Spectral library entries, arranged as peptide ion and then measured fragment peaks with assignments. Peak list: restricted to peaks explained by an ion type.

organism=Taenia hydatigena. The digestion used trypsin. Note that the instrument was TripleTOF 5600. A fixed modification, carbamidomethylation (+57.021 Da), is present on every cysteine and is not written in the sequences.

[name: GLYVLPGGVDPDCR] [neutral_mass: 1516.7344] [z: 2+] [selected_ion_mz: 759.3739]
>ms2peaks
136.0762 [2793] [imm(Y)]
175.1187 [1242] [y1+]
318.1242 [623] [y2-NH3+]
334.1763 [4963] [b3+]
335.1455 [3140] [y2+]
405.2469 [937] [a4+]
433.2466 [3123] [b4+]
518.3325 [1247] [a5+]
543.2491 [831] [y10++]
546.3253 [1694] [b5+]
547.2237 [4482] [y4+]
818.3596 [631] [y7+]
875.3574 [1559] [y8+]
972.4102 [10000] [y9+]
1085.5062 [2184] [y10+]
1184.5459 [935] [y11+]
//
Confidence: confident

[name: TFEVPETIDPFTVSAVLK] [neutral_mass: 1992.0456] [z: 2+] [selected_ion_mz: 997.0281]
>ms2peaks
120.0829 [971] [imm(F)]
221.1301 [10000] [a2+]
249.1252 [6714] [b2+]
260.1949 [626] [y2+]
346.1757 [928] [internal-PFT]
360.1590 [1356] [b3-H2O+]
378.1665 [9165] [b3+]
459.2179 [817] [b4-H2O+]
477.2265 [1301] [b4+]
517.3334 [1381] [y5+]
532.2754 [816] [internal-PFTVS]
556.2598 [3262] [internal-PETID]
556.2793 [1086] [b5-H2O+]
717.4562 [741] [y7+]
758.9307 [525] [y14++]
899.4456 [663] [b8-H2O+]
961.5622 [6953] [y9+]
1076.5869 [2020] [y10+]
1189.6775 [1082] [y11+]
1273.7083 [784] [y12-NH3+]
1290.7163 [964] [y12+]
1516.8190 [2318] [y14+]
1615.8934 [710] [y15+]
//
Confidence: confident

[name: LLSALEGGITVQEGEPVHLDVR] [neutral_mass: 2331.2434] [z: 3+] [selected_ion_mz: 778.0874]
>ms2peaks
199.1833 [3267] [a2+]
227.1741 [5000] [b2+]
274.1837 [7441] [y2+]
296.2008 [3049] [b3-H2O+]
314.2081 [2238] [b3+]
357.1780 [2083] [internal-VQE]
367.2368 [2832] [b4-H2O+]
385.2462 [2400] [b4+]
389.2166 [3171] [y3+]
562.3021 [2396] [internal-PVHLD]
639.3542 [4214] [y5+]
741.4063 [2400] [b8+]
835.4720 [10000] [y7+]
853.4490 [3704] [y16++]
964.5081 [2025] [y8+]
974.4938 [2615] [y18++]
1021.5422 [9360] [y9+]
1053.5541 [5884] [y20++]
1150.6073 [3267] [y10+]
1261.6060 [5464] [y11-NH3+]
1278.6625 [5010] [y11+]
1377.7174 [2603] [y12+]
1478.7701 [5029] [y13+]
1648.8761 [2213] [y15+]
1816.9132 [2898] [y17-H2O+]
//
Confidence: confident

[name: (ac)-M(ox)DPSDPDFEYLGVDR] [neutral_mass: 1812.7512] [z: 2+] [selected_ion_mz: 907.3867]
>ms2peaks
175.1191 [2584] [y1+]
190.0502 [1549] [b1+]
290.1480 [1684] [y2+]
305.0839 [2128] [b2+]
446.2345 [5278] [y4+]
559.3209 [2325] [y5+]
604.1874 [1296] [b5+]
755.3495 [2386] [y13++]
851.4143 [3282] [y7+]
998.4969 [4876] [y8+]
1210.5775 [10000] [y10+]
1412.6515 [1616] [y12+]
//
Confidence: fairly confident

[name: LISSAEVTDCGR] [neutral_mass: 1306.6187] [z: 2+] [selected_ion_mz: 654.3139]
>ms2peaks
158.0909 [211] [y1-NH3+]
175.1198 [475] [y1+]
183.0750 [371] [internal-AE-H2O]
199.1823 [3708] [a2+]
201.0871 [476] [internal-AE]
227.1739 [1849] [b2+]
228.0985 [635] [internal-SSA-H2O]
232.1441 [344] [y2+]
246.1088 [344] [internal-SSA]
296.1988 [291] [b3-H2O+]
314.2065 [476] [b3+]
359.1935 [506] [internal-ISSA]
375.1519 [1409] [y3-NH3+]
383.2239 [291] [b4-H2O+]
387.1865 [360] [internal-SAEV]
392.1692 [2517] [y3+]
454.2034 [238] [y8++]
454.2647 [264] [b5-H2O+]
507.1979 [1312] [y4+]
601.3174 [372] [b6+]
608.2381 [4084] [y5+]
700.3934 [530] [b7+]
707.3181 [2170] [y6+]
818.3525 [457] [y7-H2O+]
819.3393 [219] [y7-NH3+]
836.3590 [3977] [y7+]
907.3945 [1836] [y8+]
977.4095 [291] [y9-NH3+]
994.4168 [1560] [y9+]
1063.4414 [397] [y10-H2O+]
1064.4231 [344] [y10-NH3+]
1081.4553 [10000] [y10+]
1194.5524 [344] [y11+]
1307.6227 [3064] [p+]
//
Confidence: confident